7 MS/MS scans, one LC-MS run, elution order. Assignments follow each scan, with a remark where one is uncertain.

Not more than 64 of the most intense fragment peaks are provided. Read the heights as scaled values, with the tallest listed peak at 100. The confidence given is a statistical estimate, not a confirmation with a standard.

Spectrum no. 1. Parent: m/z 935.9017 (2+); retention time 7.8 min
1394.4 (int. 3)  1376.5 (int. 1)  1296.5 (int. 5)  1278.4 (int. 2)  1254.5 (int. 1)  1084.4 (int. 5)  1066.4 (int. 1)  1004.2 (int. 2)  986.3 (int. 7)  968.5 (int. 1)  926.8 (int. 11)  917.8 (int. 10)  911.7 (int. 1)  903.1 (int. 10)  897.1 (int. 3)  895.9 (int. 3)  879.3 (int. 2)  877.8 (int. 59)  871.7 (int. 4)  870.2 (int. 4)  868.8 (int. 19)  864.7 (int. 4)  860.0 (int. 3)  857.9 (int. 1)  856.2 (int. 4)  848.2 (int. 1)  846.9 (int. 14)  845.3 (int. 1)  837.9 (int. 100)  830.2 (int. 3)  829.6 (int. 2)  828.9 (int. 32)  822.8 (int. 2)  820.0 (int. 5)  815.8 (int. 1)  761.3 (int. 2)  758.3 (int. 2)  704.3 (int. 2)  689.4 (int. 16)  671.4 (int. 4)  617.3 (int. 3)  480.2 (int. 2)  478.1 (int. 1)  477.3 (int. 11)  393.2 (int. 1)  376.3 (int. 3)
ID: (tmt)-YSHSGS(ph)SS(ph)PDTK(tmt) [low]; alternatively (tmt)-YSHSGSS(ph)S(ph)PDTK(tmt) [low]
Taxon: Homo sapiens
Fragment ions, assuming the first: 376.3 -> y1 +K(tmt), 477.3 -> y2 +T, 689.4 -> y4 +PD, 856.2 -> y5 +S(ph), 393.2 -> b1 +(tmt)-Y, 480.2 -> b2 +S, 617.3 -> b3 +H, 704.3 -> b4 +S, 761.3 -> b5 +G, 1394.4 -> b10, 671.4 -> y4-18, 758.3 -> y5-98, 830.2 -> b6-98, 1084.4 -> b8-98, 1296.5 -> b10-98, 926.8 -> p-18^2+, 478.1 -> y2 13C

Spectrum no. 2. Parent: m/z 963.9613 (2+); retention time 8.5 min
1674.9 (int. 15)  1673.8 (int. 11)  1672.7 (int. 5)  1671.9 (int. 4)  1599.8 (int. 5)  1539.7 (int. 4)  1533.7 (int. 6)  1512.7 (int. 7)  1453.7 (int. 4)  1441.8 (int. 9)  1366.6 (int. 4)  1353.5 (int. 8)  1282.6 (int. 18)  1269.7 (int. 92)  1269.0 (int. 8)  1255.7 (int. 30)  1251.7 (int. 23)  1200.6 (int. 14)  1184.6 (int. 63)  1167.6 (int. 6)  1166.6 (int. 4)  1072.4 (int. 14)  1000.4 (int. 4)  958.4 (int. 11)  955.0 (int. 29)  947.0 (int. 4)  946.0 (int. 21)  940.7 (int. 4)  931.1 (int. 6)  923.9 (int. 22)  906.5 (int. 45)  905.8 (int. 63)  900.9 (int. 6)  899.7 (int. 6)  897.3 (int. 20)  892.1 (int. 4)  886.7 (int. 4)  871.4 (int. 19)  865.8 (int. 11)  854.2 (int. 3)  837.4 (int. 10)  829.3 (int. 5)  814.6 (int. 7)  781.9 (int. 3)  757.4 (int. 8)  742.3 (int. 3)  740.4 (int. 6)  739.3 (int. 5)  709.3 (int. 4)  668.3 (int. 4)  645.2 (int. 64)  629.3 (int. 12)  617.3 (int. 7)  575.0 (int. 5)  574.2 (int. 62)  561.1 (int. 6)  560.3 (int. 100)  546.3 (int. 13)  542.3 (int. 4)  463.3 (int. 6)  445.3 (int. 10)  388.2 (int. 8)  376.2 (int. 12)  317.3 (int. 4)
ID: (tmt)-SAGEAPSENQS(ph)PSK(tmt) [high]
PTMs: a TMT 6/10/11-plex tag on the N-terminus, phosphorylation on S11 and a TMT 6/10/11-plex tag on K14; Calculated monoisotopic mass: 1925.9137 Da; Share of listed intensity explained: 59%; Bond coverage: 12 of 13; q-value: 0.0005; Taxon: Homo sapiens; Order not shown by the fragments: G3-E4
Fragment ions: 376.2 -> y1 +K(tmt), 463.3 -> y2 +S, 560.3 -> y3 +P, 1282.6 -> y9, 1353.5 -> y10 +A, 1539.7 -> y12 +GE, 317.3 -> b1 +(tmt)-S, 388.2 -> b2 +A, 574.2 -> b4 +GE, 645.2 -> b5 +A, 742.3 -> b6 +P, 829.3 -> b7 +S, 958.4 -> b8 +E, 1072.4 -> b9 +N, 1200.6 -> b10 +Q, 542.3 -> y3-18, 629.3 -> y4-98, 709.3 -> y4-18, 757.4 -> y5-98, 837.4 -> y5-18, 871.4 -> y6-98, 1000.4 -> y7-98, 1167.6 -> y8-18, 1184.6 -> y9-98, 1255.7 -> y10-98, 668.3 -> y10-18^2+, 1441.8 -> y12-98, 1512.7 -> y13-98, 1366.6 -> b12-98, 1453.7 -> b13-98, 1533.7 -> b13-18, 546.3 -> a4, 617.3 -> a5, 445.3 -> b3 or y2-18, 955.0 -> p-18^2+, 561.1 -> y3 13C, 575.0 -> b4 13C

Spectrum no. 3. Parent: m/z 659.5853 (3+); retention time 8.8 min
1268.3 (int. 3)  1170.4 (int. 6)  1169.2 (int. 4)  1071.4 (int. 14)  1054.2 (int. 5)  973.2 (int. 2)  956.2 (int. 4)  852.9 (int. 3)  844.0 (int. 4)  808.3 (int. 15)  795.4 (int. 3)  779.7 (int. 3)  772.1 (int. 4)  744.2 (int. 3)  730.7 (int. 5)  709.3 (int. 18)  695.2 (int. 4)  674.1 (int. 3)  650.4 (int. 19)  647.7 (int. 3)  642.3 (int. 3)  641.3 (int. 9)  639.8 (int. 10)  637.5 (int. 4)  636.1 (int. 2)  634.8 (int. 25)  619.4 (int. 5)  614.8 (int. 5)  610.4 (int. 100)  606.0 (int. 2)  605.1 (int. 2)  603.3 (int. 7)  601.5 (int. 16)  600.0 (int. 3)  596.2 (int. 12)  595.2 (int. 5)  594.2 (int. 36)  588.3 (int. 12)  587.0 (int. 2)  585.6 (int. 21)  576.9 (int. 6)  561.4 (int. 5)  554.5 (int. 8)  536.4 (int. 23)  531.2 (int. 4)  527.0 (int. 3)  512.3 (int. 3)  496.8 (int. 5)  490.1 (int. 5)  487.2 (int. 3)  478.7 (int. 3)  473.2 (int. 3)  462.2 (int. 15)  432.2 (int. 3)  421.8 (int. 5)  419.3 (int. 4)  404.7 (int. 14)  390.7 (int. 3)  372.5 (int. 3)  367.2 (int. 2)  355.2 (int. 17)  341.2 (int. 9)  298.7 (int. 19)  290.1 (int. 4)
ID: (tmt)-HNDIVDS(ph)DS(ph)DAEDR [high]
PTMs: a TMT 6/10/11-plex tag on the N-terminus, phosphorylation on S7 and phosphorylation on S9; Calculated monoisotopic mass: 1975.7401 Da; Share of listed intensity explained: 52%; Bond coverage: 10 of 13; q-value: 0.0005; Taxon: Homo sapiens; Order not shown by the fragments: N2-D3, S7-D8, D13-R14
Fragment ions: 290.1 -> y2 +DR, 490.1 -> y4 +AE, 605.1 -> y5 +D, 772.1 -> y6 +S(ph), 1054.2 -> y8 +S(ph)D, 1169.2 -> y9 +D, 1268.3 -> y10 +V, 634.8 -> y10^2+, 367.2 -> b1 +(tmt)-H, 596.2 -> b3 +ND, 298.7 -> b3^2+, 709.3 -> b4 +I, 355.2 -> b4^2+, 808.3 -> b5 +V, 404.7 -> b5^2+, 462.2 -> b6^2+ +D, 603.3 -> b8^2+ +S(ph)D, 744.2 -> b10^2+ +S(ph)D, 779.7 -> b11^2+ +A, 674.1 -> y6-98, 956.2 -> y8-98, 478.7 -> y8-98^2+, 536.4 -> y9-98^2+, 1170.4 -> y10-98, 496.8 -> b7-98^2+, 554.5 -> b8-98^2+, 594.2 -> b8-18^2+, 695.2 -> b10-98^2+, 730.7 -> b11-98^2+, 795.4 -> b12-98^2+, 852.9 -> b13-98^2+, 585.6 -> y9^2+ or y10-98^2+

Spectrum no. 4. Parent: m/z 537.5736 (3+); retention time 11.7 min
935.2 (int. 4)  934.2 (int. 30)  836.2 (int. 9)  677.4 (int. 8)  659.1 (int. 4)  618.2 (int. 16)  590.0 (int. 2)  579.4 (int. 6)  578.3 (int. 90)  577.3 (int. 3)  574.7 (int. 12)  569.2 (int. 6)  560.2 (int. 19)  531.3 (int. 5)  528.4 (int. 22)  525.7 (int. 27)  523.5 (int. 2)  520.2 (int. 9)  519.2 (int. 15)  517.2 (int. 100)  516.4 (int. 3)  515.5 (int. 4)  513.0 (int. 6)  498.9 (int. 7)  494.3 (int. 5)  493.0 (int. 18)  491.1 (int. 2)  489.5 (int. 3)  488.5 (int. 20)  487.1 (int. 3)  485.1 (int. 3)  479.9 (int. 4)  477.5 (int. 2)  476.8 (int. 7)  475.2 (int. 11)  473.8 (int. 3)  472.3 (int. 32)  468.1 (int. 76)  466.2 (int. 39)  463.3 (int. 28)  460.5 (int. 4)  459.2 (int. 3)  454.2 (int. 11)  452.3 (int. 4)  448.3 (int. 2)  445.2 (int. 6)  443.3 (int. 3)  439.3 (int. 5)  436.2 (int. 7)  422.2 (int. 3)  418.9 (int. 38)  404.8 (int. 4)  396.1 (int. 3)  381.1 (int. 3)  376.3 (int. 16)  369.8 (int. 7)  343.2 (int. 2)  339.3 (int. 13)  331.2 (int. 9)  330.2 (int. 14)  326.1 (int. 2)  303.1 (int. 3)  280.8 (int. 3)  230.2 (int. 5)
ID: (tmt)-S(ph)GSS(ph)PEVDSK(tmt) [fairly high]; alternatively (tmt)-SGS(ph)S(ph)PEVDSK(tmt) [very low]
PTMs: a TMT 6/10/11-plex tag on the N-terminus, phosphorylation on S1, phosphorylation on S4 and a TMT 6/10/11-plex tag on K10; Calculated monoisotopic mass: 1609.7043 Da; Share of listed intensity explained: 61%; Bond coverage: 6 of 9; Taxon: Homo sapiens; Order not shown by the fragments: S1-G2, S3-S4, P5-E6
Fragment ions, assuming the first: 376.3 -> y1 +K(tmt), 463.3 -> y2 +S, 578.3 -> y3 +D, 677.4 -> y4 +V, 339.3 -> y4^2+, 452.3 -> y6^2+ +PE, 454.2 -> b2 +(tmt)-S(ph)G, 934.2 -> b6, 517.2 -> b7^2+ +V, 574.7 -> b8^2+ +D, 618.2 -> b9^2+ +S, 560.2 -> y3-18, 436.2 -> b2-18, 418.9 -> b6-98^2+, 525.7 -> b8-98^2+, 569.2 -> b9-98^2+, 468.1 -> b6^2+ or b7-98^2+, 935.2 -> b6 13C

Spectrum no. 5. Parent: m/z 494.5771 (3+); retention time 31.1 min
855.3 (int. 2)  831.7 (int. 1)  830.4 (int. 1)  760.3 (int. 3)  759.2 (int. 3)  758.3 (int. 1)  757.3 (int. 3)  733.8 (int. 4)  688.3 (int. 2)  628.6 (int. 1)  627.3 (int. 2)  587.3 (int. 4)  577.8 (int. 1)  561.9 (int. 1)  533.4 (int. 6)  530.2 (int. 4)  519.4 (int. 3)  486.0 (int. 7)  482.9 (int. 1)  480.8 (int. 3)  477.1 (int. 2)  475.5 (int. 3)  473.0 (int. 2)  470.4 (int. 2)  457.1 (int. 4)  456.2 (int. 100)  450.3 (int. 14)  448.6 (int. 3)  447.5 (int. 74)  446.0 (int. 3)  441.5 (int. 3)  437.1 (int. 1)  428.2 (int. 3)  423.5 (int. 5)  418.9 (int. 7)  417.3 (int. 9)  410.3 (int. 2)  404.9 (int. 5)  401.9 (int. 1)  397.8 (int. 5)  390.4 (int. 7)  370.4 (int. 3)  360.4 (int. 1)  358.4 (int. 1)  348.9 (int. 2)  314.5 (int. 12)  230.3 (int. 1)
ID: (tmt)-VEETS(ph)PLGNAR [fairly high]
PTMs: a TMT 6/10/11-plex tag on the N-terminus and phosphorylation on S5; Calculated monoisotopic mass: 1480.7126 Da; Share of listed intensity explained: 15%; Bond coverage: 5 of 10; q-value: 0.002; Taxon: Homo sapiens; Order not shown by the fragments: V1-E3, G8-R11
Fragment ions: 417.3 -> y4, 530.2 -> y5 +L, 627.3 -> y6 +P, 314.5 -> y6^2+, 397.8 -> y7^2+ +S(ph), 587.3 -> b3 +(tmt)-VEE, 688.3 -> b4 +T, 533.4 -> b7^2+ +S(ph)PL, 757.3 -> b5-98, 758.3 -> b5-98 13C

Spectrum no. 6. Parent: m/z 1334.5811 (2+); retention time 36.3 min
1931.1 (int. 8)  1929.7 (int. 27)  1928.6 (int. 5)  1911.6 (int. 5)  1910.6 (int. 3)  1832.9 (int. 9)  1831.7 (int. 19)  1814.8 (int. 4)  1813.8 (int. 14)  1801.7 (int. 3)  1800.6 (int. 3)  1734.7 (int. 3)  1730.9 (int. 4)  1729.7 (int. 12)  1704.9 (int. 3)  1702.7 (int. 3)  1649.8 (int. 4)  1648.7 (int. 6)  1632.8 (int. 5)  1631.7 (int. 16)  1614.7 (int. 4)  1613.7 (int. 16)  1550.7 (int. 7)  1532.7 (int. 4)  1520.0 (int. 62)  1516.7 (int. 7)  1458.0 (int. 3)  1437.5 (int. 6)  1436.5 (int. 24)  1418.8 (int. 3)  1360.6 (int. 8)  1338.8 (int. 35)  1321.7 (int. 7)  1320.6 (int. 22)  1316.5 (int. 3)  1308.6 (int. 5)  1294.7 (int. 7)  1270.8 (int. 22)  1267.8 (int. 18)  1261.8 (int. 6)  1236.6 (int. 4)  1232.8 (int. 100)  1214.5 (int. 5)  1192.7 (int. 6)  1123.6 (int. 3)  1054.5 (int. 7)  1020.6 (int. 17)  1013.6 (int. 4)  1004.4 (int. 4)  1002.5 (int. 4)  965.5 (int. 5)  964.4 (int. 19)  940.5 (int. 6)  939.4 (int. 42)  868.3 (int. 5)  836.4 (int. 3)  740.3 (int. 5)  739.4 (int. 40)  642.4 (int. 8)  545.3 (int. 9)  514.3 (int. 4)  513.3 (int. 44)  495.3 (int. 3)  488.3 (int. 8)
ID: (tmt)-EEGPPPPSPDGASS(ph)DAEPEPPSGR [low]; alternatively (tmt)-EEGPPPPSPDGAS(ph)SDAEPEPPSGR [low]
Taxon: Homo sapiens
Fragment ions, assuming the first: 513.3 -> y5, 939.4 -> y9, 1054.5 -> y10 +D, 1308.6 -> y12 +SS(ph), 1436.5 -> y14 +GA, 1648.7 -> y16 +PD, 488.3 -> b2 +(tmt)-EE, 545.3 -> b3 +G, 836.4 -> b6 +PPP, 1020.6 -> b8 +PS, 1232.8 -> b10 +PD, 1360.6 -> b12 +GA, 1729.7 -> b15 +SS(ph)D, 1800.6 -> b16 +A, 495.3 -> y5-18, 1123.6 -> y11-98, 1550.7 -> y16-98, 1734.7 -> y18-98, 1013.6 -> y21-98^2+, 1002.5 -> b8-18, 1214.5 -> b10-18, 1516.7 -> b14-98, 1631.7 -> b15-98, 1702.7 -> b16-98, 739.4 -> y7 or b5, 1831.7 -> y19-98 or b17-98, 1929.7 -> y19 or b17, 514.3 -> y5 13C, 940.5 -> y9 13C, 1437.5 -> y14 13C, 1632.8 -> b15-98 13C, 1649.8 -> y16 13C, 1730.9 -> b15 13C, 1801.7 -> b16 13C

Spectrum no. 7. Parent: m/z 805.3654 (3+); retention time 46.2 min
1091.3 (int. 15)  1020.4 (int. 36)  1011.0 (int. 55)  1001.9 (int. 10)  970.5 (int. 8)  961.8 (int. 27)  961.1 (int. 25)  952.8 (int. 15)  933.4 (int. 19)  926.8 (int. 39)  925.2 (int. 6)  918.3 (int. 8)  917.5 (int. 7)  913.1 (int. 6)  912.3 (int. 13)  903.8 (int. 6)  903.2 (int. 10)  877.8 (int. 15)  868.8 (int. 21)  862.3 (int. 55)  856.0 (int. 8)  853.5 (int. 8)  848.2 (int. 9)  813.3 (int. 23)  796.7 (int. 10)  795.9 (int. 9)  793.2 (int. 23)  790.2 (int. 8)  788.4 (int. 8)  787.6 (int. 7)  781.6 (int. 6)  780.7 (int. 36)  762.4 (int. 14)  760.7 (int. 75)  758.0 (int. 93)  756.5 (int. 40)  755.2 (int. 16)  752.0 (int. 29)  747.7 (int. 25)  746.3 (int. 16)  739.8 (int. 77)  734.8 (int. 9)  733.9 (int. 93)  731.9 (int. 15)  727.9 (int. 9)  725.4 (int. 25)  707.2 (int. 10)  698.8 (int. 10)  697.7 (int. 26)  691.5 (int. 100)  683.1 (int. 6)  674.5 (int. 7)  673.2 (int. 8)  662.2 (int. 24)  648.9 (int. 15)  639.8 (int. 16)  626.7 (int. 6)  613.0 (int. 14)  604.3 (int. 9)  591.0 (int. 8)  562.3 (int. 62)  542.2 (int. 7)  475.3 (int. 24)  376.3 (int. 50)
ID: (tmt)-RS(ph)SDTS(ph)GNEASEIESVK(tmt) [very low]; alternatively (tmt)-RSS(ph)DTS(ph)GNEASEIESVK(tmt) [very low]; alternatively (tmt)-RSSDT(ph)S(ph)GNEASEIESVK(tmt) [very low]; alternatively (tmt)-RS(ph)S(ph)DTSGNEASEIESVK(tmt) [very low]
Fragment ions, assuming the first: 376.3 -> y1 +K(tmt), 475.3 -> y2 +V, 562.3 -> y3 +S, 691.5 -> y4 +E, 933.4 -> y6 +EI, 755.2 -> b4, 662.2 -> b9^2+, 697.7 -> b10^2+ +A, 862.3 -> b13^2+ +SEI, 926.8 -> b14^2+ +E, 970.5 -> b15^2+ +S, 542.2 -> b3-98, 925.2 -> b6-98, 648.9 -> b10-98^2+, 813.3 -> b13-98^2+, 853.5 -> b13-18^2+, 877.8 -> b14-98^2+, 1011.0 -> b16-18^2+, 1020.4 -> y7 or b16^2+

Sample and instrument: Sample from Homo sapiens. Conditions of this sample: strain: HEK293T; material: cells; extract: phosphopeptide enrichment (Fe-NTA); fraction: 2. Digestion protease: trypsin. Fragmentation by CID; spectra measured on Orbitrap Fusion Lumos. Fragment tolerance: 0.5 m/z.